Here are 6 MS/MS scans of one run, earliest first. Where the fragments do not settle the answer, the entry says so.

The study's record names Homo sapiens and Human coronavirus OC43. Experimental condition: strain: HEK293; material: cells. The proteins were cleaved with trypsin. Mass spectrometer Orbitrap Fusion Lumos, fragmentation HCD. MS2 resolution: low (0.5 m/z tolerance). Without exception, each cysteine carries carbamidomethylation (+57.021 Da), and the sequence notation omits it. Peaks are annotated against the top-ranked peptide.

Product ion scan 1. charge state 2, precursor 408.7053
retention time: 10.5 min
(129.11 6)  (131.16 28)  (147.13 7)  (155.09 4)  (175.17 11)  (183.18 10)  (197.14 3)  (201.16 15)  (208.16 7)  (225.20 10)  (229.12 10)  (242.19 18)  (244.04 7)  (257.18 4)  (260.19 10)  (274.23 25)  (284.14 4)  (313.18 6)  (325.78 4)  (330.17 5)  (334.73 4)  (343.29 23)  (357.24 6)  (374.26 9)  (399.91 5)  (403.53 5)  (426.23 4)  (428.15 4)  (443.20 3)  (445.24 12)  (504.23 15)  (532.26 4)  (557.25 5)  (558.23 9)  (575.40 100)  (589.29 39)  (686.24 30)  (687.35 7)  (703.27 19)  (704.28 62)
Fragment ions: none
Likeliest peptide: no confident match

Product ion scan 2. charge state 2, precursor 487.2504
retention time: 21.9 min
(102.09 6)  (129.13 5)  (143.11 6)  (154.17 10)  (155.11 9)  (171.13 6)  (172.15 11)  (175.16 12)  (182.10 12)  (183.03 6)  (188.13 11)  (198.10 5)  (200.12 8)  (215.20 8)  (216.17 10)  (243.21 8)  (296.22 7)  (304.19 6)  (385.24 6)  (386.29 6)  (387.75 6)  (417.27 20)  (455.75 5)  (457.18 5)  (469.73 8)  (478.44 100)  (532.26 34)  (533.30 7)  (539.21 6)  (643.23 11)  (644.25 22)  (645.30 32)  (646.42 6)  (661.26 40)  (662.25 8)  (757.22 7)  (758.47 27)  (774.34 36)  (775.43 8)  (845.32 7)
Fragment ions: y1 = 175.16 | y2 = 304.19 | y3 = 417.27 | y4 = 532.26 | y5 = 661.26 | y6 = 774.34 | y6++ = 387.75 | y7 = 845.32 | b2 = 200.12 | y5-H2O = 643.23 | y5-NH3 = 644.25 | b2-H2O = 182.10 | b3-NH3 = 296.22 | b5-H2O = 539.21 | a2 = 172.15 | parent-H2O++ = 478.44 | y4 isotope = 533.30 | y5 isotope = 662.25 | y6 isotope = 775.43
Likeliest peptide: QALEDLER (0.99)
Elemental formula: C40H68N12O16
Calculated mass: 972.4876 Da
Precursor mass error: -1.4 ppm

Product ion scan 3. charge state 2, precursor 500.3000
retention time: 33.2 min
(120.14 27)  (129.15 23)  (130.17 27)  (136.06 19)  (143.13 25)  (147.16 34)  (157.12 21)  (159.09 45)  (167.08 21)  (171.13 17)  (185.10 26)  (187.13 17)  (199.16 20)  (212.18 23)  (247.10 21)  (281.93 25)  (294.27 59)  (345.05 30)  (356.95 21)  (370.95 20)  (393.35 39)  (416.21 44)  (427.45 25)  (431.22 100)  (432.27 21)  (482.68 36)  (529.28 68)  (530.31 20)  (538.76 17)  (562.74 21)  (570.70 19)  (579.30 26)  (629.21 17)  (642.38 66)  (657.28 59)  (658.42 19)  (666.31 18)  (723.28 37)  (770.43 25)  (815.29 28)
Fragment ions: y3 = 345.05 | y4 = 416.21 | y5 = 529.28 | y6 = 642.38 | y7 = 770.43 | b2 = 129.15 | y1-H2O = 157.12 | y5 isotope = 530.31
Likeliest peptide: AGTQLLAGLR (0.95)
Elemental formula: C43H78N14O13
Calculated mass: 998.5873 Da
Precursor mass error: -1.8 ppm
Taxon: Homo sapiens

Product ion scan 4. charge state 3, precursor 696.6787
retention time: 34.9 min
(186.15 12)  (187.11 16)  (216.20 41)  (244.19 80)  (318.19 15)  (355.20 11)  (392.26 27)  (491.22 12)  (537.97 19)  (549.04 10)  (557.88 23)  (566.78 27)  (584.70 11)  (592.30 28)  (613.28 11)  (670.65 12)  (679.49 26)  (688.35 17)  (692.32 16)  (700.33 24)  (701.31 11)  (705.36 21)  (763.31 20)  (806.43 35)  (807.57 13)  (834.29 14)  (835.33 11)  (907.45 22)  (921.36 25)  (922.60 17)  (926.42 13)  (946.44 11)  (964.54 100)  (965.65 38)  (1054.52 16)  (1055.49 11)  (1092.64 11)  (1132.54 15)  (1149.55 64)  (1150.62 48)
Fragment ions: y6 = 692.32 | y7 = 763.31 | y8 = 834.29 | y9 = 921.36 | b3++ = 186.15 | b5 = 613.28 | b6 = 700.33 | b8 = 926.42 | b9 = 1054.52 | b10++ = 584.70 | b10-H2O = 1149.55 | a2 = 244.19 | b6 isotope = 701.31 | b9 isotope = 1055.49 | b10-H2O isotope = 1150.62
Likeliest peptide: DRVEISPEQLSAASTEAER (0.98)
Elemental formula: C85H142N26O35
Calculated mass: 2087.0131 Da
Precursor mass error: +0.6 ppm
Taxon: Homo sapiens

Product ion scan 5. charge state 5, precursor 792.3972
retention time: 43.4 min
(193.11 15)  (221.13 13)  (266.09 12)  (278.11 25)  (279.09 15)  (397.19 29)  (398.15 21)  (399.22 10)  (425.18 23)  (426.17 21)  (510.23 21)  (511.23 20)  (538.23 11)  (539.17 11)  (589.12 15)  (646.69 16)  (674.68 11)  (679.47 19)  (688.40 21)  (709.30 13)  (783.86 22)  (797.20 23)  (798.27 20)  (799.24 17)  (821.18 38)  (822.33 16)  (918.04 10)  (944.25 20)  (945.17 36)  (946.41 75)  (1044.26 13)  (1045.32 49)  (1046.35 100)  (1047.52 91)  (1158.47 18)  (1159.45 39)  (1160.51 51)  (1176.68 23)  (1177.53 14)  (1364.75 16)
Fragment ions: y10 = 1176.68 | y10++ = 589.12 | y18++ = 946.41 | y20++ = 1046.35 | y22++ = 1159.45 | y23+++ = 797.20 | b13++ = 688.40 | b16++ = 821.18 | b21+++ = 709.30 | y10-H2O = 1158.47 | y10 isotope = 1177.53
Likeliest peptide: ENGHVPFHPSSSVPPAINSIGSNANTGLPCQIHPSPLK (0.90)
Elemental formula: C173H269N51O54S
Calculated mass: 3956.9592 Da
Precursor mass error: -2.4 ppm
Taxon: Homo sapiens

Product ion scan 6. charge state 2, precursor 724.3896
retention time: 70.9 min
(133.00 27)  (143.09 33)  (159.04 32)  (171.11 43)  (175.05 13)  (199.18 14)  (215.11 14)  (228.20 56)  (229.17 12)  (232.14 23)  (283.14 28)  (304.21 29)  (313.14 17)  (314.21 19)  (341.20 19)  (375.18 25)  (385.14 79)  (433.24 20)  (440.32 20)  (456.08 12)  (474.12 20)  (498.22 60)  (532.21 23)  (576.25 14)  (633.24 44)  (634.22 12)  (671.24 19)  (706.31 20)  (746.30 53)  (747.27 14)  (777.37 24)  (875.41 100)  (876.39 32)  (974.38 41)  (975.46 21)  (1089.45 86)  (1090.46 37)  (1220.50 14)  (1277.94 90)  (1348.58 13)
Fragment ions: y3 = 341.20 | y4 = 456.08 | y6 = 706.31 | y9++ = 532.21 | b3 = 385.14 | b4 = 498.22 | y5-NH3 = 576.25 | b8-H2O = 974.38 | b9-H2O = 1089.45 | b9-H2O isotope = 1090.46
Likeliest peptide: EVRLPM[Oxidation]LHDPPK (0.75)